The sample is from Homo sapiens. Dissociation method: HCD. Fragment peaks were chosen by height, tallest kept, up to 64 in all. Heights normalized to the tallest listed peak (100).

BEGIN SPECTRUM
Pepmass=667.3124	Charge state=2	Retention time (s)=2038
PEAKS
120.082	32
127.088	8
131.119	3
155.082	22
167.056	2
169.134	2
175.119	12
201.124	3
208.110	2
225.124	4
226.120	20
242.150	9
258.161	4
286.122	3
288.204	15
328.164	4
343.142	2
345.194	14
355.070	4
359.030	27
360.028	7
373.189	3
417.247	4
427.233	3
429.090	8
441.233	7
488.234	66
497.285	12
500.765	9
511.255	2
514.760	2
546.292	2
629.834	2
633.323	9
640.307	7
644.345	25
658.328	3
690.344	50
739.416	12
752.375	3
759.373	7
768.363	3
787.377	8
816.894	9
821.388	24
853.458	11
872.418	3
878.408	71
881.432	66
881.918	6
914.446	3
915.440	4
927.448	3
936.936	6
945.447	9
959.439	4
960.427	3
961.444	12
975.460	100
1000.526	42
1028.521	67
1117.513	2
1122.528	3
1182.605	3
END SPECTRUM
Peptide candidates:
#1 [Carbamyl]-PAFPGMGSEELR | very high
Chemical formula: C57H88N16O19S
Theoretical neutral mass: 1332.6132 Da
Precursor mass error: -2.2 ppm
Matched intensity: 47%
From protein: Baculoviral IAP repeat-containing protein 7 (BIRC7, Q96CA5)
Location: 79-90
Neutral mass: 1332.610 Da
Peak annotations:
175.119 y1
288.204 y2
417.247 y3
546.292 y4
633.323 y5
690.344 y6
821.388 y7
878.408 y8
975.460 y9
488.234 y9++
1122.528 y10
127.088 int(PG-CO)
155.082 int(PG)
286.122 int(PGM)
343.142 int(PGMG)
373.189 int(AFPG)
120.082 immonium F